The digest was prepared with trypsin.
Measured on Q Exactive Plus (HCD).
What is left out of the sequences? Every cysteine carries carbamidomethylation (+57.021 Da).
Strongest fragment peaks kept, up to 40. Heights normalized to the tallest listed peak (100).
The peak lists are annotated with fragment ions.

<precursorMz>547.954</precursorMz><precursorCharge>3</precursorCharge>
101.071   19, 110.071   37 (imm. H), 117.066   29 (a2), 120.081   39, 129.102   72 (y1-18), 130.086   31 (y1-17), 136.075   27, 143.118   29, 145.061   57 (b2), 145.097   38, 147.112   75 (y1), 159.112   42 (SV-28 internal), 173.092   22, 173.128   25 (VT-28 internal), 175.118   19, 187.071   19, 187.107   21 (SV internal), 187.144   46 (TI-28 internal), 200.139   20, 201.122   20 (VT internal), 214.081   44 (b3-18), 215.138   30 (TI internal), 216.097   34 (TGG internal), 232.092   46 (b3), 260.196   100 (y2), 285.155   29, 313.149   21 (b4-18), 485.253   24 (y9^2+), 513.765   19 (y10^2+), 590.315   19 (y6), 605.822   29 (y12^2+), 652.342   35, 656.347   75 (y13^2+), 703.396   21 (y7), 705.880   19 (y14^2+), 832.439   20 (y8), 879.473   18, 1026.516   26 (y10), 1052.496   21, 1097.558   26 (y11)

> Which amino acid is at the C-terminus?
Lysine, symbol K.

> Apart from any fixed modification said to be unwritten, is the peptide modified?
No, there is none to report.

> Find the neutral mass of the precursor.
Using (m/z − 1.00728) × 3, the mass is 1640.840 Da.

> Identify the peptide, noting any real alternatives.
#1 SGSVTIAGHELTGGDIK, probability 99%

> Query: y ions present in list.
y1, y2, y6, y7, y8, y9, y10, y11, y12, y13 and y14.